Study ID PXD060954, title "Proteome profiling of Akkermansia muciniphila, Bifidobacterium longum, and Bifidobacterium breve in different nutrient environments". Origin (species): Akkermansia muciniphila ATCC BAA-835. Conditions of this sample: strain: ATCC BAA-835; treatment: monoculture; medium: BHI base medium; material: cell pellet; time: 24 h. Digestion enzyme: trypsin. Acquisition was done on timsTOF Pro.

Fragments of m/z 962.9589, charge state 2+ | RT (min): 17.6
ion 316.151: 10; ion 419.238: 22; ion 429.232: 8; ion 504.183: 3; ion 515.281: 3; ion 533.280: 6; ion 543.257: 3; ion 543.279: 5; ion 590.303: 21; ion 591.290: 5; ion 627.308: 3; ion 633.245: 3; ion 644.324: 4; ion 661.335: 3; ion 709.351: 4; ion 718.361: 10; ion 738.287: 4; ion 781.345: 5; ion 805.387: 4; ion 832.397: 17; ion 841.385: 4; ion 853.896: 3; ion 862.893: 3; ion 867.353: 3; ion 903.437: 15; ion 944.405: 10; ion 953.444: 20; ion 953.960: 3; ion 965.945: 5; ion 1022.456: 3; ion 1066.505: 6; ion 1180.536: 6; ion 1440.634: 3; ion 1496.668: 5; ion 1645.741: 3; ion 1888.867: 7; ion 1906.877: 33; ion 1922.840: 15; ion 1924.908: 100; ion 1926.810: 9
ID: SIDLNTTNYANGAGNPFR, confident, 99%
Modified residues: none
Calculated monoisotopic mass: 1923.9075 Da
Error: -2.2 ppm
Bond coverage: 14 of 17
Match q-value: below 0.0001
Protein match: Glucan endo-1,3-beta-D-glucosidase (Amuc_0724, B2UQ26)
Position in protein: 213-230
Measured neutral mass: 1923.903 Da
Fragment assignments: [(316.15, "b3"), (419.24, "y3"), (429.23, "b4"), (515.28, "a5"), (533.28, "y4"), (543.28, "b5"), (590.30, "y5"), (627.31, "b6-NH3"), (644.32, "b6"), (661.34, "y6"), (718.36, "y7"), (805.39, "y15++"), (832.40, "y8"), (841.39, "b8-H2O"), (853.90, "y16-H2O++"), (862.89, "y16++"), (903.44, "y9"), (953.96, "parent-H2O++"), (1022.46, "b9"), (1066.51, "y10"), (1180.54, "y11"), (1496.67, "y14"), (1924.91, "parent")]